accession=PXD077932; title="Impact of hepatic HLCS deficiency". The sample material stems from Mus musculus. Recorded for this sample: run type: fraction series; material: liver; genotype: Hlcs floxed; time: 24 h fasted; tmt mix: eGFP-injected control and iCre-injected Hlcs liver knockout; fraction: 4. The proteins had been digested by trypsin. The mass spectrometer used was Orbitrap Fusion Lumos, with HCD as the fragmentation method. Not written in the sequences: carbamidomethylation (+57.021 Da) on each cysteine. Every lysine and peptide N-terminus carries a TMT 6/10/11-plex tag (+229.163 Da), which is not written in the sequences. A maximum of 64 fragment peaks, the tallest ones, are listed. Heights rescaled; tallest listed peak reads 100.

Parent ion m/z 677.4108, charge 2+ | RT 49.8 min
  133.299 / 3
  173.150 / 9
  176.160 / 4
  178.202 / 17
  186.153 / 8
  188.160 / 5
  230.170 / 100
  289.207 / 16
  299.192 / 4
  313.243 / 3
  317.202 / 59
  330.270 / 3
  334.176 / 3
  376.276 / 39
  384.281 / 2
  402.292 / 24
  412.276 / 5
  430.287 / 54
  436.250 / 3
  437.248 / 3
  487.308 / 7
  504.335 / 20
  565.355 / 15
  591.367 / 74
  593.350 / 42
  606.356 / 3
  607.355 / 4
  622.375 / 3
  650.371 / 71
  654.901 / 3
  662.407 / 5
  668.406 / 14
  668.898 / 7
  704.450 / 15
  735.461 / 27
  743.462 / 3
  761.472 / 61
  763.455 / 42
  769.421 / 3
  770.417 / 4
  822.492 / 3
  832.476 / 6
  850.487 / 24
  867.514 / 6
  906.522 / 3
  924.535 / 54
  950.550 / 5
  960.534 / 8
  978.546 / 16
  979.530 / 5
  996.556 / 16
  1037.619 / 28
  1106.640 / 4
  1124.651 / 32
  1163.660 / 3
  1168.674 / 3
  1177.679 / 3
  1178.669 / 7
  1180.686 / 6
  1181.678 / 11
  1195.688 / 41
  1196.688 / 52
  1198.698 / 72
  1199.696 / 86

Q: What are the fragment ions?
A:
y1 +K 376.276
y2 +Q 504.335
y3 +S 591.367
y4 +I 704.450
y5 +G 761.472
y6 +Y 924.535
y7 +L 1037.619
b1 +S 317.202
b2 +L 430.287
b3 +Y 593.350
b4 +G 650.371
b5 +I 763.455
b6 +S 850.487
b7 +Q 978.546
y2-NH3 487.308
y5-H2O 743.462
y6-H2O 906.522
b2-H2O 412.276
b6-H2O 832.476
b7-H2O 960.534
a1 289.207
a2 402.292
a3 565.355
a4 622.375
a5 735.461
a6 822.492
a7 950.550
p-H2O^2+ 668.406
p-NH3^2+ 668.898
internal LYG 334.176
cleaved tag 230.170

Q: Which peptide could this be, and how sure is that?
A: SLYGISQK - firm, 99%

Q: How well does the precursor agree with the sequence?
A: A theoretical m/z of 677.4107 puts the error at +0.1 ppm.

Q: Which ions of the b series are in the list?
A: b1, b2, b3, b4, b5, b6 and b7.

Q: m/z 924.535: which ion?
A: Ion y6 is the peak at m/z 924.535: the last 6 residues (YGISQK), charge 1+.